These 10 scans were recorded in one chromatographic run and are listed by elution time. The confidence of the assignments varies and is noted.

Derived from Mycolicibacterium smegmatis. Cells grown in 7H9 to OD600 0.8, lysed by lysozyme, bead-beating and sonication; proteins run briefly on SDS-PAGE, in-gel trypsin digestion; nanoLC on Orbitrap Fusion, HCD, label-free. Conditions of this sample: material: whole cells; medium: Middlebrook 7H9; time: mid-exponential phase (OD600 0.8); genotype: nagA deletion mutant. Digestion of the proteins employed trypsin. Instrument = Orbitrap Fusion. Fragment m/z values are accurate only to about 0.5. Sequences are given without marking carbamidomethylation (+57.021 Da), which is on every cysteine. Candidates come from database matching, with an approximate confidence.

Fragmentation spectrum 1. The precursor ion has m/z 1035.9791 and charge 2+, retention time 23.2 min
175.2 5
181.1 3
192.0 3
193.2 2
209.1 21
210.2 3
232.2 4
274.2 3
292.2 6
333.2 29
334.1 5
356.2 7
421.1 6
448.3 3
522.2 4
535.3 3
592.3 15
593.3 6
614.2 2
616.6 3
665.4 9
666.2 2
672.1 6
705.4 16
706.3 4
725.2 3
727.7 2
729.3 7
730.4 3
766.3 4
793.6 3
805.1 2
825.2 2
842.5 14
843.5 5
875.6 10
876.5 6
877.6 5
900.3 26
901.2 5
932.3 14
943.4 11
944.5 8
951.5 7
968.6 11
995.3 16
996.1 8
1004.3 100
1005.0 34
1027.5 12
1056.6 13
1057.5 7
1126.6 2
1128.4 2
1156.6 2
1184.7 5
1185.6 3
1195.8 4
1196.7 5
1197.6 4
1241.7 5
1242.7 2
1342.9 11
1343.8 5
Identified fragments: y1 +R (175.2), y2 +G (232.2), y3 +T (333.2), y4 +D (448.3), y5 +S (535.3), y6 +G (592.3), y7 +L (705.4), y8 +H (842.5), y9 +T (943.4), y10 +L (1056.6), y11 +K (1184.7), y12 +G (1241.7), y13 +T (1342.9), y17++ (932.3), b2 +AH (209.1), b3 +M[+15.9949] (356.2), b5 +EE (614.2), b6 +D (729.3), a2 (181.1), y6 13C (593.3), y7 13C (706.3), b6 13C (730.4), y8 13C (843.5), y9 13C (944.5), y10 13C (1057.5), y11 13C (1185.6), y12 13C (1242.7), y13 13C (1343.8)
Candidate: AHM[+15.9949]EEDTGKLTHLGSDTGR
Conf.: 99%
Chemical formula: C83H135N27O33S | Calculated monoisotopic mass: 2069.9436 Da | Protein match: Aspartyl/glutamyl-tRNA(Asn/Gln) amidotransferase subunit B (gatB, A0QUX1) | Observed mass: 2069.944 Da

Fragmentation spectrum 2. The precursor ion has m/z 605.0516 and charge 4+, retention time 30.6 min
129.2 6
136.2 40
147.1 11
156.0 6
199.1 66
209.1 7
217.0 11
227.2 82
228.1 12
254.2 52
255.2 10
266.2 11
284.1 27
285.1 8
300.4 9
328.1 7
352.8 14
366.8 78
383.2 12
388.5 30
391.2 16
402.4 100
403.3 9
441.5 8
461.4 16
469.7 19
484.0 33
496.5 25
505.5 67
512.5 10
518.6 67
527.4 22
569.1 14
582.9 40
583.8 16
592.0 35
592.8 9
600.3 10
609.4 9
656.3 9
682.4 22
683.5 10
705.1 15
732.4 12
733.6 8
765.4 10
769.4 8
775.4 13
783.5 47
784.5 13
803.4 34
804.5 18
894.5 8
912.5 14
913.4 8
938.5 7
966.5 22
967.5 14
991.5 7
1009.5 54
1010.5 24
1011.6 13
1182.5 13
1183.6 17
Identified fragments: y1 +K (147.1), y2 +H (284.1), y3 +V (383.2), y6 +GIE (682.4), y7 +T (783.5), y8 +E (912.5), y9 +P (1009.5), y9++ (505.5), b2 +RP (254.2), b3 +H (391.2), b7 (732.4), b7++ (366.8), b8 +A (803.4), b8++ (402.4), b9 +Y (966.5), b9++ (484.0), b10++ +S (527.4), b11 +E (1182.5), b11++ (592.0), b13++ +PE (705.1), y2-H2O (266.2), y7-H2O (765.4), y8-H2O (894.5), y9-H2O (991.5), y11-H2O++ (609.4), b11-H2O++ (582.9), a8 (775.4), a9 (938.5), immonium Y (136.2), y6 13C (683.5), y7 13C (784.5), b8 13C (804.5), y8 13C (913.4), b9 13C (967.5), y9 13C (1010.5)
Candidate: RPHIGGNAYSEPEPETGIEVHK
Conf.: 99%
Chemical formula: C105H161N31O35 | Calculated monoisotopic mass: 2416.1771 Da | Protein match: UDP-galactopyranose mutase (glf, I7GAR6) | Observed mass: 2416.177 Da

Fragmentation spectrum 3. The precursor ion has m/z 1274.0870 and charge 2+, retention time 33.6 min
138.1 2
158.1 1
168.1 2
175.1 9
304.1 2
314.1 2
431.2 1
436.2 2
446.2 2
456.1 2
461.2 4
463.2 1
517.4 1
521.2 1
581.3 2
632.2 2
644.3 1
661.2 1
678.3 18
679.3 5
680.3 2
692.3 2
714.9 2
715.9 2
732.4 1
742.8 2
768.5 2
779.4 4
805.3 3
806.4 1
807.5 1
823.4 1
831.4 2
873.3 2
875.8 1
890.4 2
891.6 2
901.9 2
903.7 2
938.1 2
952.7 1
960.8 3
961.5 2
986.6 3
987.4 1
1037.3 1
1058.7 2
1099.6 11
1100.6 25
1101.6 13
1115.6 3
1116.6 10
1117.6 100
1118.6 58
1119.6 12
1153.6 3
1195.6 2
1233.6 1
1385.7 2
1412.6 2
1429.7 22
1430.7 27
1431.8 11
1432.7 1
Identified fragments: y1 +R (175.1), y10 (1118.6), y13 +QLA (1430.7), b10 (1117.6), b13 +QLA (1429.7), b10-H2O (1099.6), y10-H2O or y20++ (1100.6), y10 13C (1119.6), y13 13C (1431.8)
Candidate: YSPEEM[+15.9949]LPGPQLASDDDLQQAAR
Conf.: 45%
Observed mass: 2546.159 Da

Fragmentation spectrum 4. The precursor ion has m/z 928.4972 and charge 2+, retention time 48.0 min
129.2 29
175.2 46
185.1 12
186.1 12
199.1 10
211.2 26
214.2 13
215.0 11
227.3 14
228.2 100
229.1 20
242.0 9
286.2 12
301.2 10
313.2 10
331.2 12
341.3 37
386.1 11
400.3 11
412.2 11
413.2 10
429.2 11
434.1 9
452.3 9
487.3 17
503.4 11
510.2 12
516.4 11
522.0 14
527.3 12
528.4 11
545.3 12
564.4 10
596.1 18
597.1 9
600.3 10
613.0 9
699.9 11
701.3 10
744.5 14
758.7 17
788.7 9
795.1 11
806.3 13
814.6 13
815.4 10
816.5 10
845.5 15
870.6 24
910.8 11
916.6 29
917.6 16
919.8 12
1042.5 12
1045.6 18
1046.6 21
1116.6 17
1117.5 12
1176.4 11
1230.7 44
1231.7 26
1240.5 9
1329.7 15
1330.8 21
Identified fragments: y1 +R (175.2), y4 +ALK (487.3), y6 +QE (744.5), y7 +T (845.5), y8 +A (916.6), y9 +E (1045.6), y10 +A (1116.6), y11 +N (1230.7), y12 +V (1329.7), y14++ +AD (758.7), b2 +VQ (228.2), b3 +I (341.3), b4 +A (412.2), b5 +D (527.3), b12 (1240.5), y2-NH3 (286.2), b2-NH3 (211.2), a3 (313.2), p-H2O++ (919.8), y8 13C (917.6), y10 13C (1117.5), y11 13C (1231.7)
Candidate: VQIADVNAEATQEALKR
Conf.: 99%
Chemical formula: C78H134N24O28 | Calculated monoisotopic mass: 1854.9799 Da | Protein match: 3-hydroxybutyryl-CoA dehydrogenase (MSMEG_6791, A0R761) | Observed mass: 1854.980 Da

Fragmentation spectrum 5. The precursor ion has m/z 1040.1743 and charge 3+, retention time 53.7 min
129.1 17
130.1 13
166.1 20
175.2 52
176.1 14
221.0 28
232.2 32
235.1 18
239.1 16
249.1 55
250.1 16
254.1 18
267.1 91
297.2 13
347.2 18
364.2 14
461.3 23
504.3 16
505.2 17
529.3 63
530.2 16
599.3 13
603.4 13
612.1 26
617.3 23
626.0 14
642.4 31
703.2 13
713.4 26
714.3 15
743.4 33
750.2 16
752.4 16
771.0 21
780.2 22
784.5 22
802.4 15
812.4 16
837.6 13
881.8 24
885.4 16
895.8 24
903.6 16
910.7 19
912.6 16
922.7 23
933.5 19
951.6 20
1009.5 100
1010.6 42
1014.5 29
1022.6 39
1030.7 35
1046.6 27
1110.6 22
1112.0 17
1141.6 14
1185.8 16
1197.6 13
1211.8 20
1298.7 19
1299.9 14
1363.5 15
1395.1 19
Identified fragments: y1 +R (175.2), y5 (529.3), y6 +L (642.4), y7 +A (713.4), y8 +A (784.5), y9 +Q (912.6), y10 +P (1009.5), y10++ (505.2), y11 +T (1110.6), y12 +T (1211.8), y13 +S (1298.7), y26+++ (951.6), b2 +EH (267.1), b3 +P (364.2), b9 (1046.6), b14++ (837.6), b2-H2O (249.1), b7-H2O (752.4), b10-H2O (1141.6), a2 (239.1), y5 13C (530.2), y7 13C (714.3), y10 13C (1010.6)
Candidate: EHPGVLHLYIHTM[+15.9949]EM[+15.9949]STTPQAALPAADR
Conf.: 99%
Chemical formula: C135H212N38O43S2 | Calculated monoisotopic mass: 3117.5012 Da | Observed mass: 3117.501 Da

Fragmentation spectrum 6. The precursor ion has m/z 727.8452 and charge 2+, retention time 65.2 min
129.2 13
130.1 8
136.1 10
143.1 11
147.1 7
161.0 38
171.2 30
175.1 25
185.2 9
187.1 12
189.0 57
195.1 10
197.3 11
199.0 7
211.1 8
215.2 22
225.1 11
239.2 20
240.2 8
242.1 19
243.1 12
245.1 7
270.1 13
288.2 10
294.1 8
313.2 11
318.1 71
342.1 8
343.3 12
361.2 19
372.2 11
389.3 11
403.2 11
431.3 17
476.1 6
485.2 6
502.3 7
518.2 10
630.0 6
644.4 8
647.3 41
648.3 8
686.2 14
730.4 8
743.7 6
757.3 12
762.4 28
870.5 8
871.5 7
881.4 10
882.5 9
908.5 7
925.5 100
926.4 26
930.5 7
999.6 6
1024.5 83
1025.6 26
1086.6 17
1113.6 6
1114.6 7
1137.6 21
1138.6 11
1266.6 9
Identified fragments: y1 +R (175.1), y2 +L (288.2), y3 +T (389.3), y4 +E (518.2), y5 +E (647.3), y6 +D (762.4), y7 +Y (925.5), y8 +V (1024.5), y9 +I (1137.6), y10 +E (1266.6), b2 +GM (189.0), b3 +E (318.1), b4 +I (431.3), y2-H2O (270.1), y3-NH3 (372.2), y7-NH3 (908.5), b2-H2O (171.2), a2 (161.0), a4 (403.2), a5 (502.3), immonium Y (136.1), y5 13C (648.3), y7 13C (926.4), y8 13C (1025.6), y9 13C (1138.6)
Candidate: GMEIVYDEETLR
Conf.: 99%
Chemical formula: C62H99N15O23S | Calculated monoisotopic mass: 1453.6759 Da | Protein match: Carbamoyl phosphate synthase large chain (carB, A0QWS5) | Observed mass: 1453.676 Da

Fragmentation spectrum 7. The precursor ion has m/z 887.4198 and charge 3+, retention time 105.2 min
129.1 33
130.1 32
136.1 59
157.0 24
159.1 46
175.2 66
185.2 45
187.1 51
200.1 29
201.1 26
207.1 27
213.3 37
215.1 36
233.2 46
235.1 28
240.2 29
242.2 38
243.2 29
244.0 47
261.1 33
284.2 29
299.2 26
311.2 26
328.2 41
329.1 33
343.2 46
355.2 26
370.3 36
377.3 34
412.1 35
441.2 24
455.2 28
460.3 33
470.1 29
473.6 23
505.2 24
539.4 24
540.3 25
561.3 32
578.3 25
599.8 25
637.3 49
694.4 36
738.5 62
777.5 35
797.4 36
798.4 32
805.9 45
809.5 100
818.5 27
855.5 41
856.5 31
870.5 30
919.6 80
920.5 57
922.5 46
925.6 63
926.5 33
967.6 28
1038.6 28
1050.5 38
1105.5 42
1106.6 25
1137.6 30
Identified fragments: y1 +R (175.2), y3 +SD (377.3), y5 +FL (637.3), y6 +T (738.5), y7 +A (809.5), y8 +L (922.5), b2 +AY (235.1), b6 (694.4), a2 (207.1), y14++ or b14++ (805.9), b9 or y9 (1050.5), immonium Y (136.1), immonium W (159.1)
Candidate: AYMEQAVWAPYGNEQLATFLSDR
Conf.: 90%
Chemical formula: C120H174N30O37S | Calculated monoisotopic mass: 2659.2377 Da | Protein match: Extracellular solute-binding protein, family protein 5, putative (MSMEG_0643, A0QQ65) | Observed mass: 2659.238 Da

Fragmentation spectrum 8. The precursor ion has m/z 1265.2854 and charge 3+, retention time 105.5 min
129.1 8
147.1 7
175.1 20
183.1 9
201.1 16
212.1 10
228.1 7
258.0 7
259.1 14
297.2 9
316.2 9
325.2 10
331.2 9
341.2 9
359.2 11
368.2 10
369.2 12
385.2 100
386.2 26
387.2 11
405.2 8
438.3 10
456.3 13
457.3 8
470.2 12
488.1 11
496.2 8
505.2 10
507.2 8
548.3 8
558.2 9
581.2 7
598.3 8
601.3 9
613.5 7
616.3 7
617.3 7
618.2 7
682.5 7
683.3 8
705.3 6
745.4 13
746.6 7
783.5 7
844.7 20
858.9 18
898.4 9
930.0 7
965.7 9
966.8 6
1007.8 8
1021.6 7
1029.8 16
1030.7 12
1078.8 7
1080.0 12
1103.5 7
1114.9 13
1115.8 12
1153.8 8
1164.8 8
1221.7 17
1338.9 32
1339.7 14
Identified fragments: y1 +R (175.1), y3 +PL (385.2), y10 (898.4), y13 +PSA (1153.8), y19++ (930.0), y20++ +A (965.7), y21++ +Q (1029.8), y23++ +AV (1114.9), b4 (359.2), b5 +E (488.1), b6 +Q (616.3), y3-NH3 (368.2), b3-H2O (212.1), b4-H2O (341.2), b5-H2O (470.2), b6-H2O (598.3), b7-H2O (745.4), a4 (331.2), y3 13C (386.2), b7-H2O 13C (746.6)
Candidate: GTAEEQFLGSVFSNVAVQAGDTFERPSAGGGGLGDPLR
Conf.: 90%
Chemical formula: C164H253N47O57 | Calculated monoisotopic mass: 3792.8343 Da | Protein match: N-methylhydantoinase (MSMEI_3878, I7GB01) | Observed mass: 3792.834 Da

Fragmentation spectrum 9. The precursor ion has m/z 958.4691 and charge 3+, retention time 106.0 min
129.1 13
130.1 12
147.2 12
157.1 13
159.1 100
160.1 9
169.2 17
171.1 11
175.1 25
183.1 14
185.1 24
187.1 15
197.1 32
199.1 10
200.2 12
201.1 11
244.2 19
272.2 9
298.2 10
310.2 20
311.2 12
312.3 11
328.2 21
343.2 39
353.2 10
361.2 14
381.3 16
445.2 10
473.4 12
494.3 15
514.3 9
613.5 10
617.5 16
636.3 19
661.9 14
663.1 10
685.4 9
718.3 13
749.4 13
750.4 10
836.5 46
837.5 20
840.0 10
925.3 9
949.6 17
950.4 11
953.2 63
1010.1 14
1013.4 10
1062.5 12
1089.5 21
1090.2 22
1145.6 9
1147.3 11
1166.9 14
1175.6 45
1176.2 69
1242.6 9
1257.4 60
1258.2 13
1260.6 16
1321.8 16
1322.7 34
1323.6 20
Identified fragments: y1 +R (175.1), y4 +LQG (473.4), y5 +Y (636.3), y6 +L (749.4), y7 +S (836.5), y8 +I (949.6), y9 +L (1062.5), y11 +PT (1260.6), y14++ +RDF (840.0), y16++ +PE (953.2), y18++ +CL (1089.5), y19++ +D (1147.3), y20++ +G (1175.6), y21++ +Y (1257.4), b3 +SSW (361.2), b22++ (1321.8), a2 (147.2), b2-H2O or y1-H2O (157.1), y3-NH3 or b3-H2O (343.2), immonium W (159.1), y7 13C (837.5), y8 13C (950.4)
Candidate: SSWYGDCLPERDFPTLISLYLQGR
Conf.: 99%
Chemical formula: C130H193N33O39S | Calculated monoisotopic mass: 2872.3854 Da | Protein match: Zinc-dependent alcohol dehydrogenase AdhE2 (adhE2, I7GBX4) | Observed mass: 2872.385 Da

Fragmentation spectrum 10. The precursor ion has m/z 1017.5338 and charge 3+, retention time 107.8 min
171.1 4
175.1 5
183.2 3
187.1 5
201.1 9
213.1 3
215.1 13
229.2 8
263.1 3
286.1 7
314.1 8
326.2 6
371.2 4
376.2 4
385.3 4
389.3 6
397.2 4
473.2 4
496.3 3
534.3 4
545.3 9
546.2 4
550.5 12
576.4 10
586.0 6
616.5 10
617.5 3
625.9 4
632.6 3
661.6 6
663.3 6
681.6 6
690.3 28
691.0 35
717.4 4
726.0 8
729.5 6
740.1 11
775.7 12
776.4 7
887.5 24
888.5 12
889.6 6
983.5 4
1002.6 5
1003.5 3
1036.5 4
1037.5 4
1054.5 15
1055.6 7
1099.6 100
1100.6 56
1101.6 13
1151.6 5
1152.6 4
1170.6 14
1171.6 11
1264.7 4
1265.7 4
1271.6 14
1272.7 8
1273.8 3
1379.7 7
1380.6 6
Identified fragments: y1 +R (175.1), y3 +LT (389.3), y5 +GV (545.3), y6 +A (616.5), y7 +L (729.5), y9 +GT (887.5), y10 +D (1002.6), y11 +P (1099.6), y11++ (550.5), y12 +A (1170.6), y12++ (586.0), y13 +T (1271.6), b2 +EV (229.2), b3 +F (376.2), b6 +DLL (717.4), b8 +EH (983.5), b9 +A (1054.5), b10 +P (1151.6), b10++ (576.4), b11 +I (1264.7), b12 +D (1379.7), b12++ (690.3), b13++ +V (740.1), b14++ +A (775.7), y3-H2O (371.2), b4-H2O (473.2), b9-H2O (1036.5), a2 (201.1), y5 13C (546.2), y6 13C (617.5), y9 13C (888.5), y10 13C (1003.5), b9 13C (1055.6), y11 13C (1100.6), b10 13C (1152.6), y12 13C (1171.6), b11 13C (1265.7), y13 13C (1272.7), b12 13C (1380.6)
Candidate: EVFDLLEHAPIDVAVMTAPDGTLAGVLTR
Conf.: 99%
Chemical formula: C136H220N34O43S | Calculated monoisotopic mass: 3049.5794 Da | Protein match: GMP reductase (guaB1, A0QYE8) | Observed mass: 3049.580 Da